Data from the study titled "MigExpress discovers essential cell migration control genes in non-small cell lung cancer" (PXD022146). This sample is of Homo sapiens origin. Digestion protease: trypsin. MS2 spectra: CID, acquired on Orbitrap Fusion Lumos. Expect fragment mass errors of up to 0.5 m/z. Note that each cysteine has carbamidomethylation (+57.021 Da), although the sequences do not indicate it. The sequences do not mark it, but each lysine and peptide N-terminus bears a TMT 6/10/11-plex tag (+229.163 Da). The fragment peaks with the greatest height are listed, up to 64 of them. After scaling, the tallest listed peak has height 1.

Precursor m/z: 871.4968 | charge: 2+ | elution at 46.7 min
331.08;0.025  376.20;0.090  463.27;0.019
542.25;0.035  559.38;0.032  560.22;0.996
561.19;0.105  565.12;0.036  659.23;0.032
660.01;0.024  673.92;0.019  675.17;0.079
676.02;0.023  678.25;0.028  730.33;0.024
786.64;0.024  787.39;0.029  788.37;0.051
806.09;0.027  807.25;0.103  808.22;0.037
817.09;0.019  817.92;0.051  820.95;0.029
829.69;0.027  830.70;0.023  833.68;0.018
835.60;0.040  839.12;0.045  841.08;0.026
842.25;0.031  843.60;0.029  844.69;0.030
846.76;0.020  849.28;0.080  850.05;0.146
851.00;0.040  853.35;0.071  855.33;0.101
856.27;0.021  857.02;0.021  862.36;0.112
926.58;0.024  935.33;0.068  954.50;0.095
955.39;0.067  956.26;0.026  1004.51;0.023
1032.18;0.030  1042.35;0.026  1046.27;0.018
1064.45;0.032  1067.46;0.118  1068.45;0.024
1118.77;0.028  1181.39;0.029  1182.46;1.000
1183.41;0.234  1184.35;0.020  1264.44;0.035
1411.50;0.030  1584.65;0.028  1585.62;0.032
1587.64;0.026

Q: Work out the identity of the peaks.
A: b1+ (331.08), y1+ (376.20), y2+ (463.27), y3-H2O+ (542.25), y3+ (560.22), y3+ iso1 (561.19), b3+ (565.12), y4+ (675.17), y4+ iso1 (676.02), b4+ (678.25), y5+ (788.37), b5+ (807.25), b5+ iso1 (808.22), prec-H2O++ (862.36), y6+ (935.33), b6+ (954.50), b6+ iso1 (955.39), y7+ (1064.45), b7+ (1067.46), b7+ iso1 (1068.45), b8+ (1182.46), b8+ iso1 (1183.41)

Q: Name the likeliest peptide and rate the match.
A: TFSLEFLDPSK (very high)

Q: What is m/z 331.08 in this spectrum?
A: Ion b1+ is the peak at m/z 331.08: the first residue (T), charge 1+.

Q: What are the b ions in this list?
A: b1, b3, b4, b5, b6, b7 and b8.

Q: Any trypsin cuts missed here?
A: Missed sites: 0.

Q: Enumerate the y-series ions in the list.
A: y1, y2, y3, y4, y5, y6 and y7.